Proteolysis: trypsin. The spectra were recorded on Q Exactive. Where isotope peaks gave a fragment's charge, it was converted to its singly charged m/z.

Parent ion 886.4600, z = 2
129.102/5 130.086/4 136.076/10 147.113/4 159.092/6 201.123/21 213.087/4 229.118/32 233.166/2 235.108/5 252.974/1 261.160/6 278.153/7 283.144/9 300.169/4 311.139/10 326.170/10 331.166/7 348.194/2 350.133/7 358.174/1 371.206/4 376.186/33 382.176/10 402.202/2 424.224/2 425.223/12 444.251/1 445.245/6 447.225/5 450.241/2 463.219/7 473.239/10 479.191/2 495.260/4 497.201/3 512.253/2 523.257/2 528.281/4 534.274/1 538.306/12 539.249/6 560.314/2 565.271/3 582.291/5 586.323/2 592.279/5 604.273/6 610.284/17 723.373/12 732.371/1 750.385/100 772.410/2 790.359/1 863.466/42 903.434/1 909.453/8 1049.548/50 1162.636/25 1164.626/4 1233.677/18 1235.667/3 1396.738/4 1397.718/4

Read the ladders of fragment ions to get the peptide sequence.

The neutral mass is 1770.905 Da for the 2+ precursor at m/z 886.4600.

y series | from C-terminus | start H2O + H+ (19.018):
y1 147.113: +128.095 = K
y2 278.153: +131.040 = M
y3 425.223: +147.070 = F
y4 538.306: +113.083 = L/I
y6 750.385: +212.079 = a gap that fits D + P (order open)
y7 863.466: +113.081 = L/I
y8 1049.548: +186.082 = W
y9 1162.636: +113.088 = L/I
y10 1233.677: +71.041 = A
y11 1396.738: +163.061 = Y
From the last y ion to the intact peptide (MH+): 375.17 = an unassigned stretch

b series read N-terminus first; origin at a proton (1.007):
b2 229.118: +228.111 = a gap that fits D + L/I, or E + V, or M + P (order open)
b3 376.186: +147.068 = F
b4 539.249: +163.063 = Y
b5 610.284: +71.035 = A
b6 723.373: +113.089 = L/I
b7 909.453: +186.080 = W

Result: [gap 228.111]FYALWL[gap 212.079]LFMK, incomplete where a mass is shown. L = Leu or Ile.

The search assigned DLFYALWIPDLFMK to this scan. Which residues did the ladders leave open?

DL accounts for the 228.111 gap (calc. 228.111).
PD accounts for the 212.079 gap (calc. 212.080).
Its calculated mass is 1770.906 Da, and the precursor gives 1770.905.

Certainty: 99%
Peak annotations: y1-H2O = 129.102 | y1-NH3 = 130.086 | imm. Y = 136.076 | y1 = 147.113 | imm. W = 159.092 | a2 = 201.123 | internal-PD = 213.087 | b2 = 229.118 | internal-LF-CO = 233.166 | internal-YA = 235.108 | internal-LF = 261.160 | y2 = 278.153 | internal-FY-CO = 283.144 | internal-LW = 300.169 | internal-FY = 311.139 | internal-IPD = 326.170 | a3 = 348.194 | b3-H2O = 358.174 | internal-ALW = 371.206 | b3 = 376.186 | internal-FYA = 382.176 | internal-LFY = 424.224 | y3 = 425.223 | internal-PDLF = 473.239 | internal-LFYA = 495.260 | internal-WIPD = 512.253 | internal-YALW = 534.274 | y4 = 538.306 | b4 = 539.249 | a5 = 582.291 | b5-H2O = 592.279 | b5 = 610.284 | b6 = 723.373 | y6-H2O = 732.371 | y6 = 750.385 | y12(2+) = 772.410 | y7 = 863.466 | b7 = 909.453 | y8 = 1049.548 | y9 = 1162.636 | y10 = 1233.677 | y11 = 1396.738